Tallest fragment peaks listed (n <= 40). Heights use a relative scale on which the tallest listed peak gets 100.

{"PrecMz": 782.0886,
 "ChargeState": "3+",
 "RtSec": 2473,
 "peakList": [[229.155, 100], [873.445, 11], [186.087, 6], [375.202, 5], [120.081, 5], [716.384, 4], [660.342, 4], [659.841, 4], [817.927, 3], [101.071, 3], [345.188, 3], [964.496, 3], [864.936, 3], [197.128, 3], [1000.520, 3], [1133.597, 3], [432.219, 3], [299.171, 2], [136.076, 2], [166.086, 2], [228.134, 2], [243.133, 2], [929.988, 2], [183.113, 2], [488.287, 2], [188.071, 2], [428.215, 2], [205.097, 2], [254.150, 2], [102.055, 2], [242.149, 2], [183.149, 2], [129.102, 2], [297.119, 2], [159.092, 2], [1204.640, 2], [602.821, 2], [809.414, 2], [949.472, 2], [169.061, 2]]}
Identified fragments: 229.155: y2 +PL, 345.188: b3 +STR, 432.219: b4 +S, 949.472: b8, 1133.597: b10 +AL, 1204.640: b11 +A, 602.821: b11++, 659.841: b12++ +N, 716.384: b13++ +L, 809.414: b15++ +EG, 873.445: b16++ +Q, 929.988: b17++ +I, 864.936: b16-NH3++, 964.496: b18-H2O++, 186.087: int AN, 197.128: int VP, 228.134: int NL, 242.149: int QI, 243.133: int LE, 299.171: int LAN, 428.215: int ANLE, 101.071: immonium Q, 102.055: immonium E, 136.076: immonium Y, 660.342: b12++ isotope
Proposed peptides: {"STRSPKYEALANLEGQISAVPL": "near certain"}
Modified residues: none
Elemental formula: C103H170N28O34
Calculated monoisotopic mass: 2343.2434 Da
Precursor error: +0.2 ppm
Share of listed intensity explained: 82%
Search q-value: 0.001
Residues whose order the peaks leave open: S1-R3, P5-E8, A9-L10, E14-G15, S18-V20, P21-L22

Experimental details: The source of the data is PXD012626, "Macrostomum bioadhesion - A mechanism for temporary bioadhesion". The analysed material came from Macrostomum lignano. Sample conditions: strain: DV1; material: adhesive footprints. The peptides come from proteins digested with chymotrypsin. Mass spectrometer: Q Exactive. Fragmentation method: HCD.